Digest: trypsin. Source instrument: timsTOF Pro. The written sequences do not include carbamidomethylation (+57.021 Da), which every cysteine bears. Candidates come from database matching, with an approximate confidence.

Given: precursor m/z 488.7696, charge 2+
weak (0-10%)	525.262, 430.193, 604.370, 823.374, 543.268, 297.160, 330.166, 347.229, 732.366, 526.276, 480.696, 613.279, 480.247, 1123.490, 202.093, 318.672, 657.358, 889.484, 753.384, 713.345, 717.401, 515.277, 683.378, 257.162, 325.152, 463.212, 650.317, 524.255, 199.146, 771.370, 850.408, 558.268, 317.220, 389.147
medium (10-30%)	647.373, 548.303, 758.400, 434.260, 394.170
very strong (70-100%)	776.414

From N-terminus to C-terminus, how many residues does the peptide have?
Number of residues: 9.

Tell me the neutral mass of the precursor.
With 1.00728 as the proton mass, (m/z − 1.00728) × 2 = 975.525 Da.

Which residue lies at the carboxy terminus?
Residue: lysine (K).

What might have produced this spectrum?
SIEVNSISK, probability 99%

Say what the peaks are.
  347.229 y3
  434.260 y4
  548.303 y5
  647.373 y6
  776.414 y7
  330.166 b3
  758.400 y7-H2O
  525.262 b5-H2O
  613.279 b6-NH3
  430.193 internal-EVNS